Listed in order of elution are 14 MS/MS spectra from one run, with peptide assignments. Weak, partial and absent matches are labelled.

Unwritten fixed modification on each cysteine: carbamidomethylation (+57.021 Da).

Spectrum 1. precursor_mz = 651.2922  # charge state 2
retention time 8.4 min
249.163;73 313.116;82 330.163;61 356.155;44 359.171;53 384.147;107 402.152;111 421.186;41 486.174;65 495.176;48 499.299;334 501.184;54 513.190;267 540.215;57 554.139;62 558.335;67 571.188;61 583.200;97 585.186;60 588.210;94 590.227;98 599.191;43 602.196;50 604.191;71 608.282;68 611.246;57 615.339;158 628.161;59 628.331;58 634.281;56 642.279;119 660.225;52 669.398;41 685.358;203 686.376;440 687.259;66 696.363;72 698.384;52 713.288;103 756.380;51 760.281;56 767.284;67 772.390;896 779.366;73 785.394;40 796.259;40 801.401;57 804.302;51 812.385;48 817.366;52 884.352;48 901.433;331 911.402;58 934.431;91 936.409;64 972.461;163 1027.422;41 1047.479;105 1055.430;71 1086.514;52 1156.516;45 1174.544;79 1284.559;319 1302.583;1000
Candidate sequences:
- AGEENDAGPNVTK, probability 90%
Protein: Ubiquitin carboxyl-terminal hydrolase (PDIGIT_LOCUS12295, A0A9W4URR0) | Residues: 410-422
What each peak is:
b5 501.18
y5 558.34
b6-NH3 599.19
y6 615.34
precursor-H2O 2+ 642.28
y7 686.38
b7 687.26
y8 801.40
y11-NH3 1156.52
Likely co-fragmented peptide: ESNAESGEPINR [z=2] - y5 628.33, y6 685.36, y7 772.39, y8 901.43, y9 972.46

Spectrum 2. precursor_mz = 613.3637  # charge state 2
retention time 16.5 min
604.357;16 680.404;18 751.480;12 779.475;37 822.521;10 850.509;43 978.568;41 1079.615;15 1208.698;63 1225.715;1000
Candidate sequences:
- RPLLEAVAQTK, probability 90%
Protein: ATP-dependent 6-phosphofructokinase (PDIGIT_LOCUS13410, A0A9W4XTN0) | Residues: 344-354
What each peak is:
precursor-H2O 2+ 604.36
b6 680.40
a7 751.48
b7 779.48
a8 822.52
b8 850.51
b9 978.57
b10 1079.62
precursor 1225.72

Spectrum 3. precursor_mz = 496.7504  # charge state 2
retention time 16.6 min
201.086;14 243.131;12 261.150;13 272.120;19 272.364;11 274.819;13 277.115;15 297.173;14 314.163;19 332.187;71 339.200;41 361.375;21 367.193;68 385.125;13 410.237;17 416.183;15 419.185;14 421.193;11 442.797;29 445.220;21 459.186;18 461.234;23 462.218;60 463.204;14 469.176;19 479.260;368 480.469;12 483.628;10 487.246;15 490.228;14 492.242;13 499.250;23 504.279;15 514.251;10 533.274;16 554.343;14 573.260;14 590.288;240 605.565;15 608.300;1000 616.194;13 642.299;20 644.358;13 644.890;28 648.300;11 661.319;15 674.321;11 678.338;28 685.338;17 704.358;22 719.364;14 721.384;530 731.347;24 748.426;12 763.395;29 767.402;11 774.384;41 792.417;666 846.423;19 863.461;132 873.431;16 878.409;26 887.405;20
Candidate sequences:
- EAAIEFANK, probability 99%
Protein: NADH dehydrogenase [ubiquinone] iron-sulfur protein 4, mitochondrial (PDIGIT_LOCUS5568, A0A9W4UAA2) | Residues: 180-188
What each peak is:
b2 201.09
IE internal 243.13
y2 261.15
b3 272.12
EF internal 277.12
y3 332.19
b4-H2O 367.19
AIEF internal 461.23
y4 479.26
b5 514.25
y5-H2O 590.29
y5 608.30
b6 661.32
y6-NH3 704.36
y6 721.38
y7 792.42
y8-NH3 846.42
y8 863.46

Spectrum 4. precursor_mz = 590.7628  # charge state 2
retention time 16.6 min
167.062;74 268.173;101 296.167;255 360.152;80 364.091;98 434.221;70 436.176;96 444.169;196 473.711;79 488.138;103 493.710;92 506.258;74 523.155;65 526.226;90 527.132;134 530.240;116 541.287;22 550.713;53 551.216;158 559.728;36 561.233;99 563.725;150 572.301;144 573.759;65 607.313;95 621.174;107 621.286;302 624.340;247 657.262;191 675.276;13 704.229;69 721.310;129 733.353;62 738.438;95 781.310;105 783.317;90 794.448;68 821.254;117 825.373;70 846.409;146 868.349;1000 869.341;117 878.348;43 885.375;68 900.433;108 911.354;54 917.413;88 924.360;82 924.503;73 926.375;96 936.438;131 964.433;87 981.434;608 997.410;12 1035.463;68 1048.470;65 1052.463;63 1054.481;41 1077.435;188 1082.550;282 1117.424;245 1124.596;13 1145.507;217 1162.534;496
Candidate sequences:
- QALSCDPDFK, probability 99%
Protein: J domain-containing protein (PDIGIT_LOCUS6225, A0A9W4UBD0) | Residues: 390-399
What each peak is:
PDF internal 360.15
y4 506.26
y5 621.29
b6-H2O 657.26
b6 675.28
y6 781.31
y7 868.35
b8-H2O 869.34
y8 981.43
y9 1052.46

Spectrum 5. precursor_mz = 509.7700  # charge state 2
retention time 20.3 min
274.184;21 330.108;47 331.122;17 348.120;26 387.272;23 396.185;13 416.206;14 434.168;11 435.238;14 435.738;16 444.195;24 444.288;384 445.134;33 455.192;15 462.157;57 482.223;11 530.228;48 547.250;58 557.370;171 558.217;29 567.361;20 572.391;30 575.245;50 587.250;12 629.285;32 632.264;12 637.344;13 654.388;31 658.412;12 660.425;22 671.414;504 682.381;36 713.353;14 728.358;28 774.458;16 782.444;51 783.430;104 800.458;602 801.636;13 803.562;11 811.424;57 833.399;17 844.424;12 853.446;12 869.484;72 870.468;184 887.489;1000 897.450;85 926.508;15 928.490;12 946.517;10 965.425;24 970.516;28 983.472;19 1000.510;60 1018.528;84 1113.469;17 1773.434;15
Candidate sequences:
- MSENLGIVR, probability 99%
Protein: Aconitate hydratase, mitochondrial (PDIGIT_LOCUS11642, A0A9W4UKW9) | Residues: 48-56
What each peak is:
y2 274.18
b3-H2O 330.11
SEN internal 331.12
b3 348.12
y3 387.27
a4 434.17
y8-H2O 2+ 435.24
y8-NH3 2+ 435.74
y4 444.29
b4-NH3 445.13
b4 462.16
a5 547.25
y5 557.37
b5-NH3 558.22
b5 575.25
b6 632.26
y6-NH3 654.39
y6 671.41
y7-H2O 782.44
y7-NH3 783.43
y7 800.46
b8 844.42
y8-H2O 869.48
y8-NH3 870.47
y8 887.49
precursor 1018.53

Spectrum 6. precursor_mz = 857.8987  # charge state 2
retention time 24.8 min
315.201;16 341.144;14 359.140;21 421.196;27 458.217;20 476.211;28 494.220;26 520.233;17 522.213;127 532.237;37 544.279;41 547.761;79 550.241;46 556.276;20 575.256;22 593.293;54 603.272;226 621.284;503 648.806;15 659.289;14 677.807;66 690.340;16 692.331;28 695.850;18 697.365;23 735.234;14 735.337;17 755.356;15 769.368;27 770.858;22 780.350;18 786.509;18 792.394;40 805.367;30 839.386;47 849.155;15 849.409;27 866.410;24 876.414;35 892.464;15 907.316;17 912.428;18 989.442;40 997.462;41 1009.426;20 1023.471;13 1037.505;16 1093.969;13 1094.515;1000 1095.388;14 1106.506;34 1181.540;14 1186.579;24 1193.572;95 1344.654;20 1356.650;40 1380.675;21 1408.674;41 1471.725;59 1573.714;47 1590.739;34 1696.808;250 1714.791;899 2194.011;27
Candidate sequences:
- TAADYVPSAFNSQSTR, probability 90%
Protein: Nitroreductase domain-containing protein (PDIGIT_LOCUS3189, A0A9W4U8K8) | Residues: 152-167
What each peak is:
b4-H2O 341.14
a5 494.22
b5 522.21
y10 2+ 547.76
a6 593.29
b6-H2O 603.27
b6 621.28
y6 692.33
b8 805.37
y7 839.39
b9 876.41
y9 997.46
b10 1023.47
y10 1094.52
y11 1193.57
y12 1356.65
precursor 1714.79

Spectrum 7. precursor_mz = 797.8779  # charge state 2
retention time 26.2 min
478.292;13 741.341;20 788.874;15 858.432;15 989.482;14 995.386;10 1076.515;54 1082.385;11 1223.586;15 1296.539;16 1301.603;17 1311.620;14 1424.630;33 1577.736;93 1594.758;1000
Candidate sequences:
- LGNSFSMNHELAFK, probability 90%
Protein: PH domain-containing protein (PDIGIT_LOCUS4831, A0A9W4UCK1) | Residues: 375-388
What each peak is:
y13 2+ 741.34
precursor-H2O 2+ 788.87
y7 858.43
y8 989.48
y9 1076.52
y10 1223.59
b12 1301.60
precursor 1594.76

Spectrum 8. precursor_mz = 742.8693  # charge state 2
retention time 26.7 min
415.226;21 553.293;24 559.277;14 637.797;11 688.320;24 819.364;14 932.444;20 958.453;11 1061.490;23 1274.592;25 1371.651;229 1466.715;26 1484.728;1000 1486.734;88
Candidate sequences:
- IPNVELMEGSPGNK, probability 99%
Protein: Thioredoxin domain-containing protein (PDIGIT_LOCUS8288, A0A9W4XKF0) | Residues: 107-120
What each peak is:
y4 415.23
b5 553.29
y6 559.28
y12 2+ 637.80
y7 688.32
y8 819.36
y9 932.44
y10 1061.49
y12 1274.59
y13 1371.65
precursor 1484.73

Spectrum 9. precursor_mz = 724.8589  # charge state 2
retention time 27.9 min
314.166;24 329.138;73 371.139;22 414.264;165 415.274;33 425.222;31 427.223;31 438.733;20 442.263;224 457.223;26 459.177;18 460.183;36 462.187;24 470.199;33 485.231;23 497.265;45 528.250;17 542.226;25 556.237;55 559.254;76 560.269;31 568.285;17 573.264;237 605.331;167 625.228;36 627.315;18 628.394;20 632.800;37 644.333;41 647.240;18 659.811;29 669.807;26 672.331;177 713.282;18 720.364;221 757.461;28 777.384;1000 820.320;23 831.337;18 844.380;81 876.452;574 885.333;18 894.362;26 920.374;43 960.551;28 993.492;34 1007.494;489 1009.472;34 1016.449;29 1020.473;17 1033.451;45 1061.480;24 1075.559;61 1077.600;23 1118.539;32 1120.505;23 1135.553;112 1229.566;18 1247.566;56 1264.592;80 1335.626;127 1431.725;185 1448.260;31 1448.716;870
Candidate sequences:
- IAEQMVGDYPLGR, probability 99%
Protein: Alkaline phosphatase (PDIGIT_LOCUS8056, A0A9W4UF01) | Residues: 211-223
What each peak is:
b3 314.17
y8 2+ 438.73
AEQM internal 460.18
b5-NH3 556.24
y10 2+ 568.29
b5 573.26
y5 605.33
y11 2+ 632.80
y12-NH3 2+ 659.81
b6 672.33
y6 720.36
y7 777.38
b8 844.38
y8 876.45
y9 1007.49
y10-NH3 1118.54
y10 1135.55
y11-NH3 1247.57
y11 1264.59
y12 1335.63
precursor 1448.72

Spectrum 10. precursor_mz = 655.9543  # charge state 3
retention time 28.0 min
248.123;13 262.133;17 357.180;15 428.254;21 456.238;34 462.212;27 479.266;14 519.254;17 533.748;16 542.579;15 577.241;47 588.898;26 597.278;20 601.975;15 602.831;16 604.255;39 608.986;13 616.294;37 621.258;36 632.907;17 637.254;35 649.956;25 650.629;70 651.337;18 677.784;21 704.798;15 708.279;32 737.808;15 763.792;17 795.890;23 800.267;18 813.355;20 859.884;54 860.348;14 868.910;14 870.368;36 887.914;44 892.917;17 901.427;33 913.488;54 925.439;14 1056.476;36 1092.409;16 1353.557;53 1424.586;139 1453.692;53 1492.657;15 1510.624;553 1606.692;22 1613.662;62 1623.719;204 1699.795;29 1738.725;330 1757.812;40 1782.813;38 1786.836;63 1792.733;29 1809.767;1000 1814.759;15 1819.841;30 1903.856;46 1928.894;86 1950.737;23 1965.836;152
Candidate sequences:
- GVADLSACHTFVMDEADK, probability 90%
Protein: ATP-dependent RNA helicase DHH1 (PDIGIT_LOCUS11603, A0A9W4UM35) | Residues: 185-202
What each peak is:
y2 262.13
b5 456.24
y4 462.21
y5 577.24
precursor-H2O 3+ 649.96
y6 708.28
y13 1510.62
y14-NH3 1606.69
y14 1623.72
y15 1738.73
y16-NH3 1792.73
y16 1809.77

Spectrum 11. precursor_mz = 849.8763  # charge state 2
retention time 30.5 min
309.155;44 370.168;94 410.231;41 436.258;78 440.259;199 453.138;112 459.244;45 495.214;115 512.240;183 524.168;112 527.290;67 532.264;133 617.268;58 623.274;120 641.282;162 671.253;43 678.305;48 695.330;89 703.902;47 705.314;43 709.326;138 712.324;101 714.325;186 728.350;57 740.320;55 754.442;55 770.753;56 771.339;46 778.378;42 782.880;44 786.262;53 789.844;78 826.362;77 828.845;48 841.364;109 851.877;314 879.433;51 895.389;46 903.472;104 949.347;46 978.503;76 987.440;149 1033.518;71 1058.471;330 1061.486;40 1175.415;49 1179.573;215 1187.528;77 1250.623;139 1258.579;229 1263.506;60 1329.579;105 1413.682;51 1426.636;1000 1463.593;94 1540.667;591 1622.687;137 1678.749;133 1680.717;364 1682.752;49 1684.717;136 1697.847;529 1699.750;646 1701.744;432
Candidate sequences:
- SANPAAEAEYYLDER, probability 99%
Protein: Golgi SNAP receptor complex member 1 (PDIGIT_LOCUS643, A0A9W4XGF5) | Residues: 130-144
What each peak is:
b4 370.17
b6-NH3 495.21
b6 512.24
y4 532.26
b7-H2O 623.27
b7 641.28
y5-NH3 678.31
y5 695.33
y12-NH3 2+ 705.31
b8 712.32
b9 841.36
y7 987.44
y8 1058.47
y9 1187.53
y11 1329.58
y12 1426.64
y13 1540.67

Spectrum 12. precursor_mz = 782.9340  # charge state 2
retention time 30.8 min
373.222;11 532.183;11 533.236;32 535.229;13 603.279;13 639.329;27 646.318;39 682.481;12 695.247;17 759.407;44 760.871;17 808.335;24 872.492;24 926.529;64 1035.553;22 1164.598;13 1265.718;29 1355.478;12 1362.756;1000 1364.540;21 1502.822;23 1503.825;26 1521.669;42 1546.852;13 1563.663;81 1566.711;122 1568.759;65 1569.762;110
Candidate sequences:
- TTPPLEPSQLNLVR, probability 60%
- anything else, probability 40%
What each peak is:
b6 639.33
y8 926.53
y11 1265.72
y12 1362.76

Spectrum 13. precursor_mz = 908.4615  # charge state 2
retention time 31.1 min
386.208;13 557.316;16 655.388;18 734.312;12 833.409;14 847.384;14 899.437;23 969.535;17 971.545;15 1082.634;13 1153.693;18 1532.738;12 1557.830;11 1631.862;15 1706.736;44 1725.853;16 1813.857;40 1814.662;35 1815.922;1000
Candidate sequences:
- SPGGNSYALSNLVAVNPR, probability 90%
Protein: Vesicular-fusion protein SEC18 (PDIGIT_LOCUS8589, A0A9W4UG11) | Residues: 80-97
What each peak is:
y3 386.21
y6 655.39
b8 734.31
b9 847.38
y9 969.54
y10 1082.63
y15-NH3 1557.83
y16 1631.86
precursor 1815.92

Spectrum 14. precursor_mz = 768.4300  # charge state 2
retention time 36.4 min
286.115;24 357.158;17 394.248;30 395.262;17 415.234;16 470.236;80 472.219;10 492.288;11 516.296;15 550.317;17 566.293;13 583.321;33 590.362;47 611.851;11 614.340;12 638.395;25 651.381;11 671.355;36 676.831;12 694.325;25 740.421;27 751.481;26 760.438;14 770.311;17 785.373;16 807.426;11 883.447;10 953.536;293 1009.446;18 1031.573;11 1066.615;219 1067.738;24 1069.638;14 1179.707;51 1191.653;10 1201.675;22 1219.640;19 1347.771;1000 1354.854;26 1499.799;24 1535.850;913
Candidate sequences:
- GMPALISDIHALGLK, probability 90%
Protein: Alpha-galactosidase (PDIGIT_LOCUS11921, A0A9W4UPK4) | Residues: 99-113
What each peak is:
b3 286.12
b4 357.16
PALI internal 395.26
b5 470.24
b6 583.32
y11 2+ 590.36
y6 638.40
y7 751.48
b8 785.37
y9 953.54
y10 1066.62
y11 1179.71
a12 1191.65
b12 1219.64
y13 1347.77
precursor 1535.85

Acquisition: The sample was sourced from Periconia digitata. Recorded for this sample: strain: Y3 (CNCM I-4278); material: mycelium. Protein cleavage by trypsin. Mass spectrometer: timsTOF Pro.